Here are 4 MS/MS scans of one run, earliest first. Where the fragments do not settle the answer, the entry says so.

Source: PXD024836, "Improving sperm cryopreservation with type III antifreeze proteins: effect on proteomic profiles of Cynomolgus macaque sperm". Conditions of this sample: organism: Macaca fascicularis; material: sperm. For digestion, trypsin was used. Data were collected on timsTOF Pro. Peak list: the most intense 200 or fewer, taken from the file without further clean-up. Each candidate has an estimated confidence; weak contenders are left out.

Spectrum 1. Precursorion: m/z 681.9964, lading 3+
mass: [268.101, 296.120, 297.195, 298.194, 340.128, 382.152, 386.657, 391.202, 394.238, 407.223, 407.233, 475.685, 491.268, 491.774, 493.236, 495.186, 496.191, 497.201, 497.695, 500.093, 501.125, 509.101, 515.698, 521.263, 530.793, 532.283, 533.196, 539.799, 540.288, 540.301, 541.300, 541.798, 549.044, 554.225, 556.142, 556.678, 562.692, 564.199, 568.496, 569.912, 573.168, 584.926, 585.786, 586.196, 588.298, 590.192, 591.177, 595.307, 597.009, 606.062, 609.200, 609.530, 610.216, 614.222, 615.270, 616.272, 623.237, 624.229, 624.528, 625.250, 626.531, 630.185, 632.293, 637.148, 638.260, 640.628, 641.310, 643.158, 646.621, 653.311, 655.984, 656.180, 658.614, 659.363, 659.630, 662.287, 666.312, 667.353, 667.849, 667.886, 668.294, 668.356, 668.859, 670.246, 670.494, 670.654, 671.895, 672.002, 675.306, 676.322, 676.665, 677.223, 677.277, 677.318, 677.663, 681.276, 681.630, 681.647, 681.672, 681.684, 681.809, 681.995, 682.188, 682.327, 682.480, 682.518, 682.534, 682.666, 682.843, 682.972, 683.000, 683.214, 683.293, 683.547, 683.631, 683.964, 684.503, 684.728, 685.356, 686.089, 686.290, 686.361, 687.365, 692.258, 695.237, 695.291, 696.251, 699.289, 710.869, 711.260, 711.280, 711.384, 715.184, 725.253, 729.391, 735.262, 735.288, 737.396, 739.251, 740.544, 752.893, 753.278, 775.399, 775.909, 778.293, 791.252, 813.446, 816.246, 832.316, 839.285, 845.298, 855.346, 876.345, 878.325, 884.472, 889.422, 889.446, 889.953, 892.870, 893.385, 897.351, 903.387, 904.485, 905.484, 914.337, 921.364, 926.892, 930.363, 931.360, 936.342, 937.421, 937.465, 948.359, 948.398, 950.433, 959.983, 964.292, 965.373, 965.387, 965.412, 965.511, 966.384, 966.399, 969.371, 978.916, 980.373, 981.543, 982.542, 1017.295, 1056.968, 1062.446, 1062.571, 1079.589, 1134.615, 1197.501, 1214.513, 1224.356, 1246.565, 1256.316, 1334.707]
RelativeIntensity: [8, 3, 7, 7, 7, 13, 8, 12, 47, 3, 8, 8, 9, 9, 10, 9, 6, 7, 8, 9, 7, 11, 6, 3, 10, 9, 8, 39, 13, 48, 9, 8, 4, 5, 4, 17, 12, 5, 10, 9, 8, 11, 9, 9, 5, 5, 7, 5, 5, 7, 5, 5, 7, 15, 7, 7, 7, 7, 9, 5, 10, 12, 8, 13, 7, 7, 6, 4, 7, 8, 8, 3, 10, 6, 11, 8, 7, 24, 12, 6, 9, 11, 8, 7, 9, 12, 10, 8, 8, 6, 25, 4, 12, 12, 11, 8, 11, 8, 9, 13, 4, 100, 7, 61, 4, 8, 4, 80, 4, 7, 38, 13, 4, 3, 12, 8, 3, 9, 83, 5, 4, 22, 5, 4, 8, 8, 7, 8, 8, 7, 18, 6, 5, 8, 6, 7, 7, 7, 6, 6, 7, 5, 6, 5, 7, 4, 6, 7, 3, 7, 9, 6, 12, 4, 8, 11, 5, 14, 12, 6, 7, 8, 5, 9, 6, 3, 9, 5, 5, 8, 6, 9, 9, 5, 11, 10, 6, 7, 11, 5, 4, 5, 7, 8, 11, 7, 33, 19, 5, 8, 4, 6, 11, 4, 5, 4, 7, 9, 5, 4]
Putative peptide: no reliable match

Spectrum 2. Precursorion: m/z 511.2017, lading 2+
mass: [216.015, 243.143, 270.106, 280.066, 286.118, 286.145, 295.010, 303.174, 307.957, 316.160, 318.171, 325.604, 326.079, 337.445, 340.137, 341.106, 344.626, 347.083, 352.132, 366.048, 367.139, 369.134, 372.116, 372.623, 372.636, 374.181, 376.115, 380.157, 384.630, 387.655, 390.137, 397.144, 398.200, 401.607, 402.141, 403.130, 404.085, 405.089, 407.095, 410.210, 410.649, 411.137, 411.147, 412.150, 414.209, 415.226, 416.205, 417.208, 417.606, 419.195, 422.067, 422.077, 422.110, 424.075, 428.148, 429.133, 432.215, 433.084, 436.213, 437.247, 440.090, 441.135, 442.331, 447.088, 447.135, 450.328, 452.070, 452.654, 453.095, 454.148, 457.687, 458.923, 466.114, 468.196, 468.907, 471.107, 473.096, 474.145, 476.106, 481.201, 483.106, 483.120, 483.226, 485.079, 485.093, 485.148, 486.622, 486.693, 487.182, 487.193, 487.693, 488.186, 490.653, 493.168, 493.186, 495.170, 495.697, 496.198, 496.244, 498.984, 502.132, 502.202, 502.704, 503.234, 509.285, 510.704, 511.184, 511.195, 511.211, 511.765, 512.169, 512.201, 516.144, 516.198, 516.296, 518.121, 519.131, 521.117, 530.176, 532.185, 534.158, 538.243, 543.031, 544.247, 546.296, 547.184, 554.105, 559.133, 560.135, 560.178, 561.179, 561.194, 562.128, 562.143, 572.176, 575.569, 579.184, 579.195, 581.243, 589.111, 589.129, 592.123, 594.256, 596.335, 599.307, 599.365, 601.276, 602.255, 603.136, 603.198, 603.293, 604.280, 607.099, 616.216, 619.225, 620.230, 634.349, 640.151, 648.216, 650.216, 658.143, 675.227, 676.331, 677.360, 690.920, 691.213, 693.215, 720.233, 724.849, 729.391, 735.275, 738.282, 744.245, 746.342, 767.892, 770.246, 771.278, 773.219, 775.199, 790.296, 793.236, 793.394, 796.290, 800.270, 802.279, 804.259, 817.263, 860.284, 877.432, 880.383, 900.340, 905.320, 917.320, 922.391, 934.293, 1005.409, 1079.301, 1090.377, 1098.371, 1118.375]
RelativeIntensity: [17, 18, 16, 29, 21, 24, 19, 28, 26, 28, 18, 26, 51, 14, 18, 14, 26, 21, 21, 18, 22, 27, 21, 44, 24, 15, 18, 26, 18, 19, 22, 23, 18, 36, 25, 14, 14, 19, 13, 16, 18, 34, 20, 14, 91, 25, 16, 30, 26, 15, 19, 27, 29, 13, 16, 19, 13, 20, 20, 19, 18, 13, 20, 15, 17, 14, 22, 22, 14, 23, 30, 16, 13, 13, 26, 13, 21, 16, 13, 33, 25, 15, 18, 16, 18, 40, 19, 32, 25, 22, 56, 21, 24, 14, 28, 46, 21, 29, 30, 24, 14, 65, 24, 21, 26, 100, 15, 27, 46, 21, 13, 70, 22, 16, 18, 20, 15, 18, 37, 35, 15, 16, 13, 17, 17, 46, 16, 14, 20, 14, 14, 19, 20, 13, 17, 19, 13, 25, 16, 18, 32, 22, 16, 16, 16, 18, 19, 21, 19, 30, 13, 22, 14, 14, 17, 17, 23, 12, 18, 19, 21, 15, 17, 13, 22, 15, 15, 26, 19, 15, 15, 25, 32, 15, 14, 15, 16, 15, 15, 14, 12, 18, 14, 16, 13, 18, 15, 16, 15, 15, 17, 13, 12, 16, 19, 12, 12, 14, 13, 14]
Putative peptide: no reliable match

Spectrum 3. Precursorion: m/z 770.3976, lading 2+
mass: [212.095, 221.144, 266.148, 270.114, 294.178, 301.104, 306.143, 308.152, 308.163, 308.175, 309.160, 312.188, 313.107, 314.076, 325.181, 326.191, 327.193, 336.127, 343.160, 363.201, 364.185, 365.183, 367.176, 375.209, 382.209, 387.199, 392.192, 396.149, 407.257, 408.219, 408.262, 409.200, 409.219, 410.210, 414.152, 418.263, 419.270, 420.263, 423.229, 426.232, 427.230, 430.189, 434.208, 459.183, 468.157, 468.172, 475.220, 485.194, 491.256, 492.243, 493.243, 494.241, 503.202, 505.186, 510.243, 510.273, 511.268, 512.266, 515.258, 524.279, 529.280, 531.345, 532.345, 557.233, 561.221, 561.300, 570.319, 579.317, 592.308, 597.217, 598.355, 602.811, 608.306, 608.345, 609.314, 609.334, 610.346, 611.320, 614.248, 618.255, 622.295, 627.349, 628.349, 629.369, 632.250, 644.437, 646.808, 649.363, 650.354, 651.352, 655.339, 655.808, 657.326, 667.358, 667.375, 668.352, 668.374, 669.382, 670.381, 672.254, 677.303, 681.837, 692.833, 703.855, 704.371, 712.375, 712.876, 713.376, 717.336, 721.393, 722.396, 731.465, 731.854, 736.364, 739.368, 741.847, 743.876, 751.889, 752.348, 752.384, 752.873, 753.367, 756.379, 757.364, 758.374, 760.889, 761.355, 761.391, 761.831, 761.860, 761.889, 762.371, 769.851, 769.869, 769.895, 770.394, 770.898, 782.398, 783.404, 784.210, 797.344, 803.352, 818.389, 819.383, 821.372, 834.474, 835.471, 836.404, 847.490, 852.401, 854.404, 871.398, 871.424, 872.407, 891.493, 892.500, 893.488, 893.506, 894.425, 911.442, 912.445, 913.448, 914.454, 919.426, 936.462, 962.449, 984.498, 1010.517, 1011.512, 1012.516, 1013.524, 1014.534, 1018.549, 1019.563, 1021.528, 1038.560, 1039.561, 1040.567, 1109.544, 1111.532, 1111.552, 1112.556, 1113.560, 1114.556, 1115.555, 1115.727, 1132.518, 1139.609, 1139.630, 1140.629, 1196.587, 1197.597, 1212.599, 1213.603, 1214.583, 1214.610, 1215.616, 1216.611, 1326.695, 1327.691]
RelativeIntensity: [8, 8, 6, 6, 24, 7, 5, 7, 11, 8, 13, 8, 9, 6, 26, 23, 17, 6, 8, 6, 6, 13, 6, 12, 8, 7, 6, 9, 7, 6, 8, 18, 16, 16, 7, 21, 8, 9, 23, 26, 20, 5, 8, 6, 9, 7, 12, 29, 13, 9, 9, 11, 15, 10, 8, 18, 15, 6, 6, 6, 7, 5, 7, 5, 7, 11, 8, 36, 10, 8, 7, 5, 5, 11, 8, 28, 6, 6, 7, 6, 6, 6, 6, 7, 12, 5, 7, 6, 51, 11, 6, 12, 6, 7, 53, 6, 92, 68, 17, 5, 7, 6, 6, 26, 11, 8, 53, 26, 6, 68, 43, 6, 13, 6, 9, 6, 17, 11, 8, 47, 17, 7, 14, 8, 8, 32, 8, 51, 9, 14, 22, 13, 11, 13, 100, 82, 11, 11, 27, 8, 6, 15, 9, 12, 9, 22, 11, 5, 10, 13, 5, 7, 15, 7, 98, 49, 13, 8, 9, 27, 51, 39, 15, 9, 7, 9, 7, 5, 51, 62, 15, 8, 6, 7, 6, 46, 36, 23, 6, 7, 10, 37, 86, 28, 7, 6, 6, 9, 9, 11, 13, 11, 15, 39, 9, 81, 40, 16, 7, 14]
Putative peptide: unknown

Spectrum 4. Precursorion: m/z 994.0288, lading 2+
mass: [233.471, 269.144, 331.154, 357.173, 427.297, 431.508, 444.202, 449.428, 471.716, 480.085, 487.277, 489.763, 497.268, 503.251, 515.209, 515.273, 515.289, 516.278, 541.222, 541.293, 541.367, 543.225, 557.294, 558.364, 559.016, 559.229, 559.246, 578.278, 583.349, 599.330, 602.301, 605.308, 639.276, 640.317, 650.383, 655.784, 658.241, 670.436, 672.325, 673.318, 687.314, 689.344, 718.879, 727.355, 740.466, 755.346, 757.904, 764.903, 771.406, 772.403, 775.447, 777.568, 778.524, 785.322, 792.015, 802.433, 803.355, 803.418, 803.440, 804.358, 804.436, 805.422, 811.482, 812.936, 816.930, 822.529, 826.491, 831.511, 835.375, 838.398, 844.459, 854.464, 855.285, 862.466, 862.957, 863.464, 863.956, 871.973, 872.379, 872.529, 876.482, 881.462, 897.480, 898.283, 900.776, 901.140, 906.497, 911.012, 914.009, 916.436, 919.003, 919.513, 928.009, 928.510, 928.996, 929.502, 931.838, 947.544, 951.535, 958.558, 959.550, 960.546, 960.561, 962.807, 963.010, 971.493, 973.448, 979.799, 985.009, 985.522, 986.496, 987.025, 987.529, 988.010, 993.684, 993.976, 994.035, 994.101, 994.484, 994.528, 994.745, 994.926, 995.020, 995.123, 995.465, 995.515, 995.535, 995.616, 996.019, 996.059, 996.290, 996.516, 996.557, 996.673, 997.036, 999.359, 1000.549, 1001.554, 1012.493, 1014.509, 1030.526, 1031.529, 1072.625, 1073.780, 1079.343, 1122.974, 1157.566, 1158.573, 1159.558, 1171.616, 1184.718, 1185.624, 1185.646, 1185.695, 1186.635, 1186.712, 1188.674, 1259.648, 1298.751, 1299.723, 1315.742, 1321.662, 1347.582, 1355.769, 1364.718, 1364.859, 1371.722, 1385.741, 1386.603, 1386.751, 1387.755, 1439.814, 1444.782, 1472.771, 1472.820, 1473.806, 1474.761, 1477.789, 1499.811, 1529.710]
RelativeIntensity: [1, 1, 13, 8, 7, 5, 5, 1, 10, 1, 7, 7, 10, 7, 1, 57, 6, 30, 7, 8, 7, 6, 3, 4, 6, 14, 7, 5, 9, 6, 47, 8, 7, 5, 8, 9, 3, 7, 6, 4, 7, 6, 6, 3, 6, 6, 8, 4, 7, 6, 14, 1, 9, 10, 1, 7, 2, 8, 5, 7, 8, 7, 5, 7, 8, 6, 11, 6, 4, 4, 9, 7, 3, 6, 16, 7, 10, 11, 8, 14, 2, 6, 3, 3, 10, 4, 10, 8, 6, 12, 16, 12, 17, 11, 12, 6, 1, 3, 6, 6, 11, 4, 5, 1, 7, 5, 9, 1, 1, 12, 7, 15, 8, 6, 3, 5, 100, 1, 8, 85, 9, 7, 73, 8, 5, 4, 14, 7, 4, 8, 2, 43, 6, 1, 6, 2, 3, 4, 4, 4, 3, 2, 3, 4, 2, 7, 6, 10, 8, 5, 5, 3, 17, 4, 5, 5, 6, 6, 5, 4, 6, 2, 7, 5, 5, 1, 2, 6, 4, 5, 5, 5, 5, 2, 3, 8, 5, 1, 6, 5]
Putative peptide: unknown